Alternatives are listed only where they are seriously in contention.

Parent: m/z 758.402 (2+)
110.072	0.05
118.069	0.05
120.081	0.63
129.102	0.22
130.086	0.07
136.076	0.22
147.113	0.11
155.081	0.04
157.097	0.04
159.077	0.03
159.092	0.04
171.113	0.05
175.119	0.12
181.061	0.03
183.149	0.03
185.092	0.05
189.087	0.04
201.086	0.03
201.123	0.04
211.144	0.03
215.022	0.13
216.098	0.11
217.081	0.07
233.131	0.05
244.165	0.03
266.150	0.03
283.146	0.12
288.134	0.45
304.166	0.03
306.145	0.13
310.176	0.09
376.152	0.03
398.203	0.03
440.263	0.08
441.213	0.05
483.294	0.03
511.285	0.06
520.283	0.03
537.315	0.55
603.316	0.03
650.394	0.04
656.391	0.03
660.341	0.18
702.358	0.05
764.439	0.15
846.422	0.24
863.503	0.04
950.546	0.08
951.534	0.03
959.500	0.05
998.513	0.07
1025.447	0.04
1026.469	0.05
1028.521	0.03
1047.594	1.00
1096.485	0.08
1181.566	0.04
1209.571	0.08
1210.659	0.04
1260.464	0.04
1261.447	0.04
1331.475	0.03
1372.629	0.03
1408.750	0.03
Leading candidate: ASFYPSVNLPPPAR, probability 0.99
PTMs: none; Calculated monoisotopic mass: 1514.7882 Da; Share of listed intensity explained: 59%; Bond coverage: 10 of 13; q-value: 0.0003; From protein: Subtilisin-like protease (BRADI_2g51440v3, A0A0Q3N0I0); Residues: 155-168; Protein's organism: Brachypodium distachyon; Observed mass: 1514.789 Da; Order taken from the database: A1-S2, P11-A13
Peak annotations:
110.072	0.05 ?
118.069	0.05 ?
120.081	0.63 Imm-F
129.102	0.22 ?
130.086	0.07 ?
136.076	0.22 Imm-Y
147.113	0.11 ?
155.081	0.04 ?
157.097	0.04 int. PS-CO
159.077	0.03 b2
159.092	0.04 ?
171.113	0.05 ?
175.119	0.12 y1
181.061	0.03 ?
183.149	0.03 int. LP-CO
185.092	0.05 int. PS
189.087	0.04 ?
201.086	0.03 ?
201.123	0.04 ?
211.144	0.03 int. LP
215.022	0.13 ?
216.098	0.11 ?
217.081	0.07 ?
233.131	0.05 ?
244.165	0.03 ?
266.150	0.03 int. PPA
283.146	0.12 ?
288.134	0.45 b3-H2O
304.166	0.03 ?
306.145	0.13 b3
310.176	0.09 ?
376.152	0.03 ?
398.203	0.03 int. PSVN
440.263	0.08 y4
441.213	0.05 ?
483.294	0.03 ?
511.285	0.06 int. PSVNL
520.283	0.03 y5-NH3
537.315	0.55 y5
603.316	0.03 ?
650.394	0.04 y6
656.391	0.03 ?
660.341	0.18 ?
702.358	0.05 ?
764.439	0.15 y7
846.422	0.24 ?
863.503	0.04 y8
950.546	0.08 y9
951.534	0.03 ?
959.500	0.05 ?
998.513	0.07 ?
1025.447	0.04 ?
1026.469	0.05 ?
1028.521	0.03 ?
1047.594	1.00 y10
1096.485	0.08 ?
1181.566	0.04 ?
1209.571	0.08 ?
1210.659	0.04 y11
1260.464	0.04 ?
1261.447	0.04 ?
1331.475	0.03 ?
1372.629	0.03 ?
1408.750	0.03 ?

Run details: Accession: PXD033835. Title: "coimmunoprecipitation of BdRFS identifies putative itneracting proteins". The sample was sourced from Brachypodium distachyon. The protease used was trypsin. The instrument used was Q Exactive HF. Note that fragments of known charge are reported as if singly charged.